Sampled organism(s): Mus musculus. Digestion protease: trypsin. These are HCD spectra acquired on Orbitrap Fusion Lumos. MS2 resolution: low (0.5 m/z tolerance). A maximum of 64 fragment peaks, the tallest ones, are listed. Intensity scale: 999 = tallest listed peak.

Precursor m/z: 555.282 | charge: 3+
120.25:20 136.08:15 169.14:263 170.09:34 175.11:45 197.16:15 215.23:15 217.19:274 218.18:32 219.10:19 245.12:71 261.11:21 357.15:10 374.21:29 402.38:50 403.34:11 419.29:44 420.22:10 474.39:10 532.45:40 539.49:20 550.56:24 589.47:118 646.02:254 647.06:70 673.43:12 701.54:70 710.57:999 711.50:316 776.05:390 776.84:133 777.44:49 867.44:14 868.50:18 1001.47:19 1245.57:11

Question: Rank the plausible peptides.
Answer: LMELNMEIRDMIR
Estimated confidence: 99%

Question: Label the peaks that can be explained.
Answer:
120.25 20 unknown
136.08 15 unknown
169.14 263 unknown
170.09 34 unknown
175.11 45 y1
197.16 15 unknown
215.23 15 unknown
217.19 274 a2
218.18 32 unknown
219.10 19 unknown
245.12 71 b2
261.11 21 unknown
357.15 10 unknown
374.21 29 b3
402.38 50 y6^2
403.34 11 unknown
419.29 44 y3
420.22 10 y3 M+1
474.39 10 unknown
532.45 40 y8^2
539.49 20 unknown
550.56 24 unknown
589.47 118 y9^2
646.02 254 y10^2
647.06 70 unknown
673.43 12 unknown
701.54 70 y11-H2O^2
710.57 999 y11^2
711.50 316 unknown
776.05 390 y12^2
776.84 133 unknown
777.44 49 unknown
867.44 14 unknown
868.50 18 unknown
1001.47 19 unknown
1245.57 11 b10

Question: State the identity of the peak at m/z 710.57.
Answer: Identity of m/z 710.57: y11^2 - the last 11 residues (ELNMEIRDMIR), charge 2+.